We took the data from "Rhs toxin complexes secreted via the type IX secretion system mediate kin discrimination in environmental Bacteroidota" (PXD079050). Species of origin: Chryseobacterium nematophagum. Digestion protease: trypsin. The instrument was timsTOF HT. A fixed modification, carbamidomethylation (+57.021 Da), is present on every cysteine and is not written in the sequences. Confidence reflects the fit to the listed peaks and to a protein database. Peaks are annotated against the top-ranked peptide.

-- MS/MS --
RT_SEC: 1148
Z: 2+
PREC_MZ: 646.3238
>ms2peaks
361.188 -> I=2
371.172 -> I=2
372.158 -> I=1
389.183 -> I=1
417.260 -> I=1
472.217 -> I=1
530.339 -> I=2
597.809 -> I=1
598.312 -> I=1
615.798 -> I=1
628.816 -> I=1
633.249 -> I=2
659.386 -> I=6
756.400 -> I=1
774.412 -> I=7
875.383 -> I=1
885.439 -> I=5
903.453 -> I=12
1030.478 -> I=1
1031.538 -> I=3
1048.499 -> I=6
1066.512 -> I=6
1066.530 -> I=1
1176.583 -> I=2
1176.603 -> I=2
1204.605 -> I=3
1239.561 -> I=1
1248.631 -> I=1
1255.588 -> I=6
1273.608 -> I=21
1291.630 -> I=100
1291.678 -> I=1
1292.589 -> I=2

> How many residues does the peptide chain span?
The peptide is 10 residues long.

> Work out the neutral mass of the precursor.
Result 1290.633 Da; calc: (m/z − 1.00728) × 2.

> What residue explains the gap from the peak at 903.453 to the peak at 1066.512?
The peaks are 163.059 apart, matching tyrosine (Y) with residue mass 163.063.

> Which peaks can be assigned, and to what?
417.260: y3 +NKR, 530.339: y4 +I, 659.386: y5 +E, 774.412: y6 +D, 903.453: y7 +E, 1066.512: y8 +Y, 597.809: y9++ +K, 389.183: b3 +N[Ammonia-loss]KY, 633.249: b5 +ED, 875.383: b7 +EI, 756.400: y6-H2O, 885.439: y7-H2O, 1048.499: y8-H2O, 1176.603: y9-H2O, 371.172: b3-H2O, 372.158: b3-NH3, 361.188: a3, 1291.630: precursor, 598.312: y9++ iso1

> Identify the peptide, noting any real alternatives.
N[Ammonia-loss]KYEDEINKR
Estimated confidence: 0.90

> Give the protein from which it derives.
Keratin, type II cytoskeletal 5 (KRT5, P13647, Homo sapiens), residues 256 to 265; it is shared, with other genes numbering 3.

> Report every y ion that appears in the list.
y3, y4, y5, y6, y7, y8 and y9.